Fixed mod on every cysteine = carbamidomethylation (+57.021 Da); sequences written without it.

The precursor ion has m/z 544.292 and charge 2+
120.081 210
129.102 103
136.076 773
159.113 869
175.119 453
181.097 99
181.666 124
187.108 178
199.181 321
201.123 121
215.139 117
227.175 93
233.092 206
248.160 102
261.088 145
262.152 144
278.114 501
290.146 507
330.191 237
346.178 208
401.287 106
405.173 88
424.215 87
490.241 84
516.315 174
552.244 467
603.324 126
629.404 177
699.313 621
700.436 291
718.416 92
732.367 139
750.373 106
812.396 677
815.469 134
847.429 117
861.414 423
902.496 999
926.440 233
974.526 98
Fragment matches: y1 +R at 175.119 | y3 +WE at 490.241 | y4 +L at 603.324 | y5 +E at 732.367 | y6 +E at 861.414 | b2 +LI at 227.175 | a2 at 199.181
Proposed peptide: LIEELWER
ID confidence: confident, 99%
Chemical formula: C50H78N12O15
Theoretical neutral mass: 1086.5710 Da
Matched intensity: 15%
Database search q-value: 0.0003
Protein's organism: Mycobacterium tuberculosis
Observed mass: 1086.569 Da
Order not fixed by the main ion series: W6-E7
Likely interfering peptide: SVSDALDILR (2+), giving b2 at 187.108 | y3 at 401.287 | y4 at 516.315 | y6 at 700.436 | y8 at 902.496

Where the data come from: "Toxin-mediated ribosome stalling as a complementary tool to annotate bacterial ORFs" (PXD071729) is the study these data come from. Sample: Mycobacterium tuberculosis H37Rv. The sample was digested using trypsin. Spectra were acquired on Orbitrap Eclipse.